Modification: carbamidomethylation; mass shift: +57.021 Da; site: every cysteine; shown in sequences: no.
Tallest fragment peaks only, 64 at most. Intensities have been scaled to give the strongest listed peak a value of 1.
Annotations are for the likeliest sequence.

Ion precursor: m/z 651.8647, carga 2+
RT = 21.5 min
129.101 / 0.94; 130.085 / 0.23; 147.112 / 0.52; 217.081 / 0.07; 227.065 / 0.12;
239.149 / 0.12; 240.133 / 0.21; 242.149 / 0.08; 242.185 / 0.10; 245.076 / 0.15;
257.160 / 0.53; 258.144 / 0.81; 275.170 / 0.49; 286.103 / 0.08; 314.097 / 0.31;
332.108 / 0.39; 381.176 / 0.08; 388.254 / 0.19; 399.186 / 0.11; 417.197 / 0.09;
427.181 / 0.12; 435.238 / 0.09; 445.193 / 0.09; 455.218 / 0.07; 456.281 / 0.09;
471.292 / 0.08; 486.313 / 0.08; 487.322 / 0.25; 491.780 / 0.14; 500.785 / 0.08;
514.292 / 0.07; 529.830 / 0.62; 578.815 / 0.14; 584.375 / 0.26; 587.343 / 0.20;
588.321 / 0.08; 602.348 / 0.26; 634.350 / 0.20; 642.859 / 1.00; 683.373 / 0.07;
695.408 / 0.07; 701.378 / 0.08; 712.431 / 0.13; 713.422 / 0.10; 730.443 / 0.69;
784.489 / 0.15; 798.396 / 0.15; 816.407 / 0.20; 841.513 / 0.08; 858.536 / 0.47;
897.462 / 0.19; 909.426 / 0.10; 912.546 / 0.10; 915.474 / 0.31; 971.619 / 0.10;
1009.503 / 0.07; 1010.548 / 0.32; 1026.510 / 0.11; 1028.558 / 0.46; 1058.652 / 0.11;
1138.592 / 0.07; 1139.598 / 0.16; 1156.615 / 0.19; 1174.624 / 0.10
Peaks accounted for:
y1 +K	147.112
y2 +Q	275.170
y3 +I	388.254
y4 +V	487.322
y5 +D	602.348
y6 +K	730.443
y7 +K	858.536
y8 +L	971.619
y8 2+	486.313
y9 +S	1058.652
y9 2+	529.830
y10 2+ +D	587.343
b2 +ED	245.076
b3 +S	332.108
b4 +L	445.193
b6 +KK	701.378
b7 +D	816.407
b8 +V	915.474
b9 +I	1028.558
b10 +Q	1156.615
b10 2+	578.815
y1-H2O	129.101
y1-NH3	130.085
y2-H2O	257.160
y2-NH3	258.144
y6-H2O	712.431
y6-NH3	713.422
y7-NH3	841.513
b2-H2O	227.065
b3-H2O	314.097
b4-H2O	427.181
b6-H2O	683.373
b7-H2O	798.396
b8-H2O	897.462
b9-H2O	1010.548
b10-NH3	1139.598
a2	217.081
a4	417.197
precursor-H2O 2+	642.859
internal IQ	242.149
internal LK	242.185
internal KDVI	456.281
internal KKDV	471.292
Top hit: EDSLKKDVIQK
Confidence: 0.99
Modified residues: none
Error: -3.2 ppm
Share of listed intensity explained: 83%
Protein: AAA ATPase (Fjoh_4877, A5FA88)
Location: 560-570
Species: Flavobacterium johnsoniae

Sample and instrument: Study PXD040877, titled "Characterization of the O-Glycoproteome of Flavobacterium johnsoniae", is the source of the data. The sample analysed here came from Flavobacterium johnsoniae UW101. Experimental condition: strain: UW101; extract: SDS-PAGE gel bands, trypsin digest. The protein sample was treated with trypsin for digestion. Instrument used: Orbitrap Fusion Lumos.